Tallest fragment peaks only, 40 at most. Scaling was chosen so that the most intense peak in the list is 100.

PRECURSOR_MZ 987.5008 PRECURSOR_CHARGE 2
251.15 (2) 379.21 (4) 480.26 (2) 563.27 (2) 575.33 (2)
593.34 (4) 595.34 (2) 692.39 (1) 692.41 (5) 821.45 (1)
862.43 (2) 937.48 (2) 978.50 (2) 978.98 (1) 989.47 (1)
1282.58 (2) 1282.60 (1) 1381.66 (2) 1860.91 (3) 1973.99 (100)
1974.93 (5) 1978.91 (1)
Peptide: IHQTLVETDFNISETAR
Chance of being right: 99%
Modifications: none
Molecular formula: C85H136N24O30
Calculated monoisotopic mass: 1972.9854 Da
Precursor mass error: +0.8 ppm
Matched intensity: 92%
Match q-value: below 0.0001
Taxon: Caulobacter vibrioides
Measured neutral mass: 1972.987 Da
Order not shown by the fragments: T8-D9, F10-I12, S13-R17
Identified fragments:
251.15  b2+
379.21  b3+
480.26  b4+
563.27  y5+
575.33  b5-H2O+
593.34  b5+
692.41  b6+
821.45  b7+
862.43  y15++
937.48  y8+
978.50  prec-H2O++
978.98  prec-NH3++
1282.60  y11+
1381.66  y12+
1860.91  y16+
1973.99  prec+

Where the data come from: In terms of species, the sample is from Caulobacter vibrioides NA1000. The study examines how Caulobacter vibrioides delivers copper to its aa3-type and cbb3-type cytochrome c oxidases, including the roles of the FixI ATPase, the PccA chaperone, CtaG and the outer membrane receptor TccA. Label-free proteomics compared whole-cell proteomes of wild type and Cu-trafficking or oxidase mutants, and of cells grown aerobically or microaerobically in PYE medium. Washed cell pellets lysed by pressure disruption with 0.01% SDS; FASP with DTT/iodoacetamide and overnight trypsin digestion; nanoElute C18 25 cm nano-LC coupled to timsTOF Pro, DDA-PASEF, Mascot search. The sample: strain: NA1000; material: whole cells. Digestion enzyme: trypsin. Spectra were acquired on timsTOF Pro.